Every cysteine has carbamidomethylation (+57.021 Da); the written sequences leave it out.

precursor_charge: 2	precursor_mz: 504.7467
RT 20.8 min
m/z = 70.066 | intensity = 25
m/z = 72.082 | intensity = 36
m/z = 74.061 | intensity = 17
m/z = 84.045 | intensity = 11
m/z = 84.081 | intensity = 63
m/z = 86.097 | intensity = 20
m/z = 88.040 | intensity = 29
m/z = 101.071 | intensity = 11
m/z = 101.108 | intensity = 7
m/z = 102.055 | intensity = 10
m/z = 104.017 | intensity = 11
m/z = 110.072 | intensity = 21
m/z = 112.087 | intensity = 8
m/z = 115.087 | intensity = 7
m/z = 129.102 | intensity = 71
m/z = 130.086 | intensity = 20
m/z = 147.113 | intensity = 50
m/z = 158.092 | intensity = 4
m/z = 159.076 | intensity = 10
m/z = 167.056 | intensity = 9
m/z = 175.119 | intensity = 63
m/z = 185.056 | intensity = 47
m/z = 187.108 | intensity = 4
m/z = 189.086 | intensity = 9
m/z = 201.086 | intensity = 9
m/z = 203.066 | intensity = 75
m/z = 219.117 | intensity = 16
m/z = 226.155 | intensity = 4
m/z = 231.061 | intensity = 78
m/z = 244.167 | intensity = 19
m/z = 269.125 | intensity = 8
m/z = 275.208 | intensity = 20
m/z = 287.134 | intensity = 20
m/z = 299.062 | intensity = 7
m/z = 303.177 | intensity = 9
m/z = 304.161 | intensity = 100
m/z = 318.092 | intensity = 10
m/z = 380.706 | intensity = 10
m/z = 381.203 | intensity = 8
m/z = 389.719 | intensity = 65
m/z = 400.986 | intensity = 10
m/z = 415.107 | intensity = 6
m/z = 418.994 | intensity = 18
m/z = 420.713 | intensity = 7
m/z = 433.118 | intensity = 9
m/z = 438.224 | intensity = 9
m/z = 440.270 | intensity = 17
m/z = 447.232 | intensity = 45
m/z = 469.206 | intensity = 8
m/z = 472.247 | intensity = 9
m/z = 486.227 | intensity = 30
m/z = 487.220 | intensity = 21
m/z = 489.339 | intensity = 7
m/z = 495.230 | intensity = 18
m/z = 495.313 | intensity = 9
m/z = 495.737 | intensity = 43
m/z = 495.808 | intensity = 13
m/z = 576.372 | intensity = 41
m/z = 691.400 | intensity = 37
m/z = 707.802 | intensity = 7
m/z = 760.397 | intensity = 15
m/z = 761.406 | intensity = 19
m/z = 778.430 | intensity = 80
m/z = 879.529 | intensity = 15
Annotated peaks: 74.061 = Imm-T | 84.081 = Imm-K-NH3 | 86.097 = Imm-L/I | 88.040 = a1 | 101.108 = Imm-K | 129.102 = y1-H2O | 130.086 = y1-NH3 | 147.113 = y1 | 189.086 = internal ST | 203.066 = a2 | 231.061 = b2 | 275.208 = y2 | 318.092 = b3 | 381.203 = y7-NH3²⁺ | 389.719 = y7²⁺ | 415.107 = b4-H2O | 433.118 = b4 | 438.224 = y8-H2O²⁺ | 447.232 = y8²⁺ | 489.339 = y4 | 495.737 = precursor-H2O²⁺ | 576.372 = y5 | 691.400 = y6 | 761.406 = y7-NH3 | 778.430 = y7
Putative peptide: DDSDSTLKK
Confidence in the match: confident
PTMs: none; Calculated mass: 1007.4771 Da; Explained intensity: 55%; Protein's organism: Homo sapiens; Measured neutral mass: 1007.479 Da; Residues the ladder does not order: T6-L7

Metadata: Organism of origin: Homo sapiens. Conditions of this sample: material: glioblastoma cell line cells. Fragmentation method: HCD.